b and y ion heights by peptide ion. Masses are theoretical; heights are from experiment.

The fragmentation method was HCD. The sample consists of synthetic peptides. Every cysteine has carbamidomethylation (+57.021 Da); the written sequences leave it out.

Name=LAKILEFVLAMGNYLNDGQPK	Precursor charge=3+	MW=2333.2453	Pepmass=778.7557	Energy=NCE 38
m/z (Th)	Height	assignment
147.1128	0.378	y1
185.1284	0.225	b2
244.1656	1.000	y2
313.2234	0.136	b3
426.3075	0.198	b4
429.2456	0.382	y4
457.7891	0.057	b8++
539.3915	0.126	b5
544.2725	0.174	y5
658.3155	0.331	y6
668.4341	0.189	b6
771.3995	0.358	y7
815.5026	0.528	b7
914.5710	0.522	b8
934.4629	0.137	y8
1048.5059	0.092	y9
1075.5693	0.055	y19++
1098.6921	0.077	b10
1105.5272	0.312	y10
1236.5677	0.068	y11
1307.6049	0.094	y12

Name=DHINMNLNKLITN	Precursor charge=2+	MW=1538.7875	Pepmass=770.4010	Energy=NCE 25
m/z (Th)	Height	assignment
133.0608	0.075	y1
234.1084	0.339	y2
253.0931	0.713	b2
347.1925	0.114	y3
366.1772	0.464	b3
460.2766	0.032	y4
480.2201	0.146	b4
540.7664	0.120	b9++
597.3084	1.000	b10++
611.2606	0.149	b5
653.8505	0.859	b11++
702.4145	0.080	y6
704.3743	0.537	b12++
712.8876	0.119	y12++
725.3035	0.108	b6
815.4985	0.049	y7
838.3876	0.198	b7
929.5414	0.087	y8
952.4305	0.156	b8
1060.5819	0.063	y9
1080.5255	0.091	b9
1174.6249	0.213	y10
1193.6095	0.118	b10
1287.7090	0.107	y11
1306.6936	0.146	b11

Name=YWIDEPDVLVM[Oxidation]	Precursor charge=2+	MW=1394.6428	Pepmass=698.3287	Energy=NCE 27
m/z (Th)	Height	assignment
166.0532	1.000	y1
265.1216	0.633	y2
350.1499	0.278	b2
378.2057	0.156	y3
463.2340	0.050	b3
578.2609	0.047	b4
689.3538	0.231	y6
707.3035	0.113	b5
919.3832	0.077	b7
1018.4517	0.329	b8
1131.5356	0.218	b9
1230.6041	0.080	b10

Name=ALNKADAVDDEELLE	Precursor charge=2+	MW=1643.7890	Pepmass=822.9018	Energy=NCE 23
m/z (Th)	Height	assignment
148.0604	0.126	y1
185.1284	0.035	b2
261.1445	0.781	y2
299.1714	0.036	b3
374.2286	0.127	y3
427.2664	0.048	b4
498.3035	0.061	b5
503.2711	0.049	y4
507.2485	0.029	b10++
571.7698	0.145	b11++
613.3304	0.145	b6
632.3137	0.013	y5
636.2911	1.000	b12++
684.3675	0.184	b7
692.8332	0.786	b13++
730.8412	0.016	y13++
747.3407	0.012	y6
749.3752	0.248	b14++
783.4359	0.397	b8
862.3676	0.065	y7
898.4629	0.089	b9
961.4360	0.027	y8
1013.4898	0.057	b10
1032.4731	0.017	y9
1142.5323	0.089	b11
1147.5001	0.006	y10
1218.5372	0.009	y11
1271.5750	0.442	b12
1346.6322	0.009	y12
1384.6591	0.492	b13
1460.6750	0.009	y13
1497.7432	0.022	b14

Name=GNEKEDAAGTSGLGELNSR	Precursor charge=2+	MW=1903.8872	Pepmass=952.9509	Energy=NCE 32
m/z (Th)	Height	assignment
172.0717	0.165	b2
175.1190	0.081	y1
262.1510	0.076	y2
301.1143	0.145	b3
376.1939	0.100	y3
429.2092	0.050	b4
489.2780	0.194	y4
558.2518	0.262	b5
618.3206	0.062	y5
644.2942	0.029	b14++
673.2787	0.230	b6
675.3420	0.281	y6
744.3159	0.170	b7
788.4261	0.075	y7
802.8973	0.299	y16++
815.3530	0.156	b8
845.4476	0.235	y8
867.4186	0.122	y17++
872.3745	0.047	b9
924.4401	0.024	y18++
932.4796	0.391	y9
973.4221	0.043	b10
1033.5272	0.232	y10
1060.4541	0.022	b11
1090.5487	1.000	y11
1161.5858	0.770	y12
1230.5597	0.022	b13
1232.6229	0.593	y13
1287.5812	0.015	b14
1347.6499	0.660	y14
1416.6238	0.021	b15
1476.6925	0.553	y15
1529.7078	0.017	b16
1604.7875	0.051	y16
1643.7507	0.019	b17

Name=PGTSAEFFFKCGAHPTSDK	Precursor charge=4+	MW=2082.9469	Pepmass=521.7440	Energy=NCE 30
m/z (Th)	Height	assignment
147.1128	0.499	y1
155.0815	0.390	b2
256.1292	0.209	b3
274.1397	0.772	y5++
342.6692	0.128	y6++
343.1612	0.099	b4
349.1718	0.094	y3
414.1983	0.169	b5
416.5328	0.113	y11+++
450.2195	0.116	y4
465.5556	0.197	y12+++
486.7138	0.211	y9++
513.2346	0.541	b14+++
514.5784	0.555	y13+++
543.2409	0.424	b6
547.2722	1.000	y5
550.7613	0.341	y10++
579.2681	0.119	b16+++
581.2716	0.198	y15+++
610.2823	0.532	y16+++
624.2955	0.678	y11++
643.9648	0.460	y17+++
646.6211	0.517	b18+++
662.9720	0.834	y18+++
690.3093	0.209	b7
697.8297	0.420	y12++
769.3483	0.234	b14++
771.3639	0.305	y13++
835.8852	0.147	y14++
871.4037	0.120	y15++
914.9198	0.236	y16++
972.4203	0.091	y9

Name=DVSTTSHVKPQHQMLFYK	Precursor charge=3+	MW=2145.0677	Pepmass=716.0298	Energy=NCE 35
m/z (Th)	Height	assignment
147.1128	1.000	y1
215.1026	0.883	b2
302.1347	0.166	b3
310.1761	0.694	y2
457.2445	0.409	y3
483.7469	0.082	y7++
570.3286	0.178	y4
596.3026	0.244	y9++
659.3309	0.112	b12++
660.3501	0.140	y10++
701.3691	0.159	y5
723.3602	0.157	b13++
728.3210	0.100	b7
778.4138	0.193	y12++
788.8805	0.125	b14++
821.9297	0.165	y13++
827.3893	0.135	b8
829.4277	0.187	y6
845.4225	0.226	b15++
872.4536	0.171	y14++
922.9774	0.117	y15++
955.4843	0.068	b9
966.4866	0.640	y7
966.4935	0.640	y16++
1191.5979	0.338	y9
1319.6929	0.124	y10

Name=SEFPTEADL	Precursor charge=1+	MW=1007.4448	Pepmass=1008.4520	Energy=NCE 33
m/z (Th)	Height	assignment
132.1019	0.054	y1
217.0819	0.509	b2
247.1288	0.170	y2
364.1503	0.223	b3
447.2086	0.084	y4
461.2031	0.079	b4
645.3090	1.000	y6
792.3774	0.221	y7

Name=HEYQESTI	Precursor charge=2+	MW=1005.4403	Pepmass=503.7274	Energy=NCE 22
m/z (Th)	Height	assignment
132.1019	1.000	y1
233.1496	0.942	y2
558.2307	0.308	b4
687.2733	0.633	b5
774.3053	0.522	b6
875.3530	0.978	b7